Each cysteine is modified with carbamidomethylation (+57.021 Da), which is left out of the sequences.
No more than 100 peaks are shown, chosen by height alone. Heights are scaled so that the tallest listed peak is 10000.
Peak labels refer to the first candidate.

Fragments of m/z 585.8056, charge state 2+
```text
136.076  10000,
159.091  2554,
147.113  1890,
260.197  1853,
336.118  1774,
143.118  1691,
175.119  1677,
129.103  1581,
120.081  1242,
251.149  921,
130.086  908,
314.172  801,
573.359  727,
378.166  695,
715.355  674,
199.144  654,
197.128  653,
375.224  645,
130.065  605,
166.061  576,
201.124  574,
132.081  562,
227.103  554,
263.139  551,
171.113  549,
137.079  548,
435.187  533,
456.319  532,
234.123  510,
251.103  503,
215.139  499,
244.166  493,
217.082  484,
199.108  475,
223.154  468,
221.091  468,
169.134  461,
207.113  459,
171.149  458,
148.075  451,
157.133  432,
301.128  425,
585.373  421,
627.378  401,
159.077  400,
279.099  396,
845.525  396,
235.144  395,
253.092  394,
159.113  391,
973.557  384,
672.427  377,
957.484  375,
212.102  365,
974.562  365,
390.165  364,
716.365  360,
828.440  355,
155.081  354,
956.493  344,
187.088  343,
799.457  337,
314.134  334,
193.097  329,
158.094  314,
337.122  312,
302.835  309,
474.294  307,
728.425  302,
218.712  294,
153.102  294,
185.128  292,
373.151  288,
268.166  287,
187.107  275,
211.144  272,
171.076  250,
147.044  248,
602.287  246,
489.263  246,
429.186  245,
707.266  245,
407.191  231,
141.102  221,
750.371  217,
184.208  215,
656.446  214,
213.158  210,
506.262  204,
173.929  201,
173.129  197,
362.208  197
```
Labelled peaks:
ion	m/z
y(1)	147.113
y(2)	260.197
y(3)	375.224
y(4)	474.294
y(5)	573.359
y(6)	672.427
b(2)	221.091
b(3)	336.118
y(1)-H2O	129.103
y(1)-NH3	130.086
a(2)	193.097
int VVD	314.172
int YVV	362.208
int DYV	378.166
int GDYV	435.187
immonium Y	136.076
immonium Y 13C	137.079
b(3) 13C	337.122
Proposed peptides:
1) YGDYVVVDIK [confident]
Monoisotopic mass: 1169.5968 Da; Error: -0.2 ppm; Intensity explained: 41%; Backbone bonds with an ion: 8 of 9; Organism: Proteus mirabilis; Observed mass: 1169.597 Da; Residues whose order the peaks leave open: Y1-G2

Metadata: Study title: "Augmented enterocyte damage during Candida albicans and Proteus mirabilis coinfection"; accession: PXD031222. The study covers Candida albicans and Proteus mirabilis HI4320. Proteins were cut into peptides with trypsin. Spectra from Q Exactive HF.